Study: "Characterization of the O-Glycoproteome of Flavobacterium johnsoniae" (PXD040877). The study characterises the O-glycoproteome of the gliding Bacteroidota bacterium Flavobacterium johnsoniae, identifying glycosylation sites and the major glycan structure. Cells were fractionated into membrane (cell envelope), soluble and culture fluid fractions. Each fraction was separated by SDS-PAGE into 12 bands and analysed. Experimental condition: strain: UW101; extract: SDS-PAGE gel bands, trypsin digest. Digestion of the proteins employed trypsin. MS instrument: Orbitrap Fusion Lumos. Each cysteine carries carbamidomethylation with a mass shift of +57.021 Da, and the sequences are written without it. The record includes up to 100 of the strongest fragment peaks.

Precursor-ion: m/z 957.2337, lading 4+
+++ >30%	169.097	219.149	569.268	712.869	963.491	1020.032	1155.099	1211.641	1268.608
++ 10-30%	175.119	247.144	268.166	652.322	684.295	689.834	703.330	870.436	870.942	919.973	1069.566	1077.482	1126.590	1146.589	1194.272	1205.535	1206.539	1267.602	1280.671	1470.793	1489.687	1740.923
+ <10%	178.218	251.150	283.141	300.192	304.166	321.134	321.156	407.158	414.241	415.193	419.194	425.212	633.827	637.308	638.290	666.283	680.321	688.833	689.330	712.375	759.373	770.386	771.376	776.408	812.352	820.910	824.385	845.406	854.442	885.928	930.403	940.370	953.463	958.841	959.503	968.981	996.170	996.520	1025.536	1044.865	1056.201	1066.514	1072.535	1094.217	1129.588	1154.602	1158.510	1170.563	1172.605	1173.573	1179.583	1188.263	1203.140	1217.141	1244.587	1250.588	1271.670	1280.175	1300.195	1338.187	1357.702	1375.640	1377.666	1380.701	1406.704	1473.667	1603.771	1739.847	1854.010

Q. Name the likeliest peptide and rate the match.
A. FVGDKNYELSNHLGNVLSVVTDRPLFVQN[+0.9840]GSSYR, 99%

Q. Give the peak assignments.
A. y1 175.119 | y3 425.212 | y5 569.268 | y6 684.295 | y7 812.352 | y12²⁺ 712.869 | y13²⁺ 770.386 | y14²⁺ 820.910 | y15²⁺ 870.436 | y16²⁺ 919.973 | y17²⁺ 963.491 | y18²⁺ 1020.032 | y19²⁺ 1069.566 | y20²⁺ 1126.590 | y21²⁺ 1155.099 | y22²⁺ 1211.641 | y23²⁺ 1280.175 | y25²⁺ 1380.701 | b2 247.144 | b3 304.166 | b4 419.194 | b7 824.385 | b9 1066.514 | b11 1267.602 | b13²⁺ 759.373 | y2-NH3 321.156 | y6-H2O 666.283 | y12-H2O 1406.704 | y21-NH3²⁺ 1146.589 | y22-NH3²⁺ 1203.140 | y23-NH3²⁺ 1271.670 | b16-NH3²⁺ 885.928 | a2 219.149 | internal HL 251.150 | internal VLS 300.192 | internal NYE 407.158 | internal GDKN 415.193 | y15²⁺ 13C 870.942 | y23²⁺ 13C 1280.671